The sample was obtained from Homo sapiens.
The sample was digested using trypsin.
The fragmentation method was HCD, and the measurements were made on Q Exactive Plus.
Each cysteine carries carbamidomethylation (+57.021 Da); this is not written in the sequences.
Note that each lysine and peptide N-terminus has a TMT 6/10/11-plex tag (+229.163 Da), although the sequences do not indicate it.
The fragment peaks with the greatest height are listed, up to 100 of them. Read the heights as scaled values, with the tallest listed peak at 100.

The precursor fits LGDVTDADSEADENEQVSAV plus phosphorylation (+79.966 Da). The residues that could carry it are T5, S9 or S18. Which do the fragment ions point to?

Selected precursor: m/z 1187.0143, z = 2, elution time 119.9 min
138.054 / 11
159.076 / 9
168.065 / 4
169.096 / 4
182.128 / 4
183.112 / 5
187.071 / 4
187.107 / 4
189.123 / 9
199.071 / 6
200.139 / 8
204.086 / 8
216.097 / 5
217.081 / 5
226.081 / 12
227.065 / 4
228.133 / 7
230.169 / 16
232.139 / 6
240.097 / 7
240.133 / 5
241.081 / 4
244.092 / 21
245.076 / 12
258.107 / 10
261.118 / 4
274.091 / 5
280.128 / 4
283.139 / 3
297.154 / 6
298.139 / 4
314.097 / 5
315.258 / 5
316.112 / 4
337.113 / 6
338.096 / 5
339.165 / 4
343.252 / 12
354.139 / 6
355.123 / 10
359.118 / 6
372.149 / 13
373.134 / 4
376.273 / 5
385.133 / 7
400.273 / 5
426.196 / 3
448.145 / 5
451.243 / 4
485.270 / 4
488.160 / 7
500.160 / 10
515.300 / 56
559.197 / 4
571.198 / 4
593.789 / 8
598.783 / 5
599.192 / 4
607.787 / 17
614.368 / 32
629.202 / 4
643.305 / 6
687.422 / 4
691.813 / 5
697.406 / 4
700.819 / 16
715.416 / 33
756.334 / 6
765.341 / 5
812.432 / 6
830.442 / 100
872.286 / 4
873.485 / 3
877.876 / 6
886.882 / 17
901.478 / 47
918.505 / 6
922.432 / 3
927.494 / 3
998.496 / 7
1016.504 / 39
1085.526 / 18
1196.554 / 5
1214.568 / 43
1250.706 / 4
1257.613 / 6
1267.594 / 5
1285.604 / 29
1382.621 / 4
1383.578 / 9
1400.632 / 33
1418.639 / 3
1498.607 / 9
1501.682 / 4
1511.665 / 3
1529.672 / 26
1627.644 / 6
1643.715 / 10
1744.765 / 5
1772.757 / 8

Localization to S9 is in line with b6 at 830.442, b7 at 901.478 and b8 at 1016.504; localization to T5 is not. The signal assigned to b11 at 1383.578, b12 at 1498.607 and b13 at 1627.644 is compatible with S9 and not with S18. The modification is placed on S9, which gives LGDVTDADS[Phospho]EADENEQVSAV.

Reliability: near certain
Labelled peaks: 189.123 = y2; 343.252 = b1; 400.273 = b2; 515.300 = b3; 614.368 = b4; 715.416 = b5; 830.442 = b6; 901.478 = b7; 1016.504 = b8; 1383.578 = b11; 1498.607 = b12; 1627.644 = b13; 485.270 = y5-H2O; 697.406 = b5-H2O; 812.432 = b6-H2O; 998.496 = b8-H2O; 1085.526 = b9-H3PO4; 1214.568 = b10-H3PO4; 1285.604 = b11-H3PO4; 1400.632 = b12-H3PO4; 1529.672 = b13-H3PO4; 1643.715 = b14-H3PO4; 1772.757 = b15-H3PO4; 315.258 = a1; 687.422 = a5; 873.485 = a7; 159.076 = int(SA); 169.096 = int(VS-H2O); 187.071 = int(DA); 187.107 = int(VS); 199.071 = int(TD-H2O); 200.139 = int(QV-CO); 216.097 = int(EN-CO); 217.081 = int(TD); 226.081 = int(EN-H2O); 227.065 = int(DE-H2O); 228.133 = int(QV); 240.097 = int(EQ-H2O); 244.092 = int(EN); 245.076 = int(DE); 258.107 = int(EQ); 316.112 = int(EAD); 354.139 = int(NEQ-H2O); 355.123 = int(ENE-H2O); 359.118 = int(DEN); 372.149 = int(NEQ); 373.134 = int(ENE); 488.160 = int(DENE); 230.169 = cleaved tag